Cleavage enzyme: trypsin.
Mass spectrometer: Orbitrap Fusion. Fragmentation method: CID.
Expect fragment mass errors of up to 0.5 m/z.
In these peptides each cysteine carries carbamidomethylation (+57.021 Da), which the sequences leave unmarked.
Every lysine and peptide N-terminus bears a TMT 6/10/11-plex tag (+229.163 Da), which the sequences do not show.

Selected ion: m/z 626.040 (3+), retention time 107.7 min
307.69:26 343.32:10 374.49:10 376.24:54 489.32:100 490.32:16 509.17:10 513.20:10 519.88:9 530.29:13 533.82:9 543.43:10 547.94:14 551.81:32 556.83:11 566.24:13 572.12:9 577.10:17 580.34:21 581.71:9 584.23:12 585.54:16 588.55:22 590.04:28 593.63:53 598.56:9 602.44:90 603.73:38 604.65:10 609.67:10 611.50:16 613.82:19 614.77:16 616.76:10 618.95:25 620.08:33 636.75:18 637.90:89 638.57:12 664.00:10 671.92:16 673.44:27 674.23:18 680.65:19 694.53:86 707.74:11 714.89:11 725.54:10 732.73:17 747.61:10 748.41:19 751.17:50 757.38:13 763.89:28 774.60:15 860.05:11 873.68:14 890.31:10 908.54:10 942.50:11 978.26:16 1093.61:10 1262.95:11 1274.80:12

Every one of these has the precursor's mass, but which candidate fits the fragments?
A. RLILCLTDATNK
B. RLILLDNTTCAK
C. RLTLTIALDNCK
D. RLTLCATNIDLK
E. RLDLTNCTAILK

The answer is RLDLTNCTAILK, option E. Series b and y, matched ions: 4 for A, 4 for B, 5 for C, 9 for D and 14 for E.

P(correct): 99%
Fragment assignments: {"307.69": "b3²⁺", "376.24": "y1", "489.32": "y2", "490.32": "y2+i", "551.81": "b7²⁺", "602.44": "y3", "620.08": "precursor-H2O³⁺", "637.90": "b9²⁺", "673.44": "y4", "694.53": "b10²⁺", "751.17": "b11²⁺", "774.60": "y5", "942.50": "b6", "1274.80": "b9"}